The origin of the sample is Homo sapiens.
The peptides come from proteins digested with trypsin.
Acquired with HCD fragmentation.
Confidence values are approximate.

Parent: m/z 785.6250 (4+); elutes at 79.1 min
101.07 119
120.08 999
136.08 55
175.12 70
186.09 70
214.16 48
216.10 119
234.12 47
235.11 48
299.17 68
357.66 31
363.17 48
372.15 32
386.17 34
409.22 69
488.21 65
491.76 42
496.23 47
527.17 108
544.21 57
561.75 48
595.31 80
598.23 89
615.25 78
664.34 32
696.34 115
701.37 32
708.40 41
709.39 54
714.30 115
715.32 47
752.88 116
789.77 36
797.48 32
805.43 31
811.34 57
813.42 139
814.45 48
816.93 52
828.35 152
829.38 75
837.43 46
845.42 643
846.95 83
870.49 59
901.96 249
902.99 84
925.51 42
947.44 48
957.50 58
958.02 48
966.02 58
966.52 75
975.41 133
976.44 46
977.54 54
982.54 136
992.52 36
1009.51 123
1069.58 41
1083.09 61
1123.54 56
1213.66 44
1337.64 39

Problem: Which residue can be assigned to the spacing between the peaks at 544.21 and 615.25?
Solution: The gap amounts to 71.04; the matching residue is alanine (A) at residue mass 71.04.

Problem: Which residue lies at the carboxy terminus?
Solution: That is arginine (R).

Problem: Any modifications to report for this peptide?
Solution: Yes, the peptide carries oxidation on M19.

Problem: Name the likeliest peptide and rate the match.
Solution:
- QDGNEAVGGFFSQIGQLYM[Oxidation]VHHLWAYR [near certain, 99%]

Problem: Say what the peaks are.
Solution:
- 101.07: a1
- 120.08: Imm-F
- 136.08: Imm-Y
- 175.12: y1
- 186.09: int. GQ
- 216.10: a2
- 235.11: int. FS
- 299.17: int. QIG
- 363.17: int. FSQ
- 372.15: int. GNEA
- 409.22: y3
- 491.76: y7^2+
- 527.17: b5-NH3
- 544.21: b5
- 595.31: y4
- 615.25: b6
- 664.34: y10-CH4SO^2+
- 696.34: y10^2+
- 714.30: b7
- 752.88: y11^2+
- 813.42: y13-CH4SO^2+
- 828.35: b9
- 845.42: y13^2+
- 901.96: y14^2+
- 975.41: b10
- 1009.51: y16^2+

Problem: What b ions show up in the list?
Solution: b5, b6, b7, b9 and b10.

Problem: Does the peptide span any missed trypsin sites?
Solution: None.